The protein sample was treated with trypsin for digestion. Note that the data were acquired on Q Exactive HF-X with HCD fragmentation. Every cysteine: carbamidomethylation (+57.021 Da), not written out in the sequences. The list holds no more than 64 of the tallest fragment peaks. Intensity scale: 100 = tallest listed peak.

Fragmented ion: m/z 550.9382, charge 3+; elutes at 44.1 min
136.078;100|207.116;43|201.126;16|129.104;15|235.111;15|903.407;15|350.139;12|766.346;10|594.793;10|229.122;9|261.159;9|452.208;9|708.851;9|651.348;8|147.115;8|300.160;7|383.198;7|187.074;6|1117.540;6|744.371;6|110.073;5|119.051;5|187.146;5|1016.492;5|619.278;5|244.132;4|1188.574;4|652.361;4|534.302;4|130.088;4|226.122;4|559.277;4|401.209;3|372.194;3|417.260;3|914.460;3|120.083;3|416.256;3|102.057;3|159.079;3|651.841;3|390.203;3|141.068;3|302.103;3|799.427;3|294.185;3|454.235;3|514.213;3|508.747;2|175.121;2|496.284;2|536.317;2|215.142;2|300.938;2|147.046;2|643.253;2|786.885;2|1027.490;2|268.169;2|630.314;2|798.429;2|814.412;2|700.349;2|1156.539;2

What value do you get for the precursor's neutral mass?
Multiplying (m/z − 1.00728) by 3 gives a neutral mass of 1649.793 Da.

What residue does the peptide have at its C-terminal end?
Lysine [K].

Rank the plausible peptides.
YADIATIHFNDENK
Probability: 0.99
Not ruled out: none

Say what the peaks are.
imm E (102.057), imm H (110.073), imm F (120.083), y1-H2O (129.104), y1-NH3 (130.088), imm Y (136.078), y1 (147.115), internal-AD-CO (159.079), internal-AD (187.074), internal-TI-CO (187.146), internal-DI-CO (201.126), a2 (207.116), internal-TI (215.142), internal-DI (229.122), b2 (235.111), y2-NH3 (244.132), y2 (261.159), internal-ADI (300.160), b3 (350.139), y3-H2O (372.194), y3 (390.203), internal-DIAT (401.209), y7^2 (452.208), y8^2 (508.747), internal-HFND (514.213), y9^2 (559.277), y10^2 (594.793), y5 (619.278), y12^2 (708.851), y13^2 (744.371), y6 (766.346), y7 (903.407), y8 (1016.492), y9 (1117.540), y10 (1188.574)

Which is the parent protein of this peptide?
Glycosyl transferase family 2 (CKN69_00200, A0A2R7ZX93, Carnobacterium divergens), residues 54 to 67.

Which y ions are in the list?
y1, y2, y3, y5, y6, y7, y8, y9, y10, y12 and y13.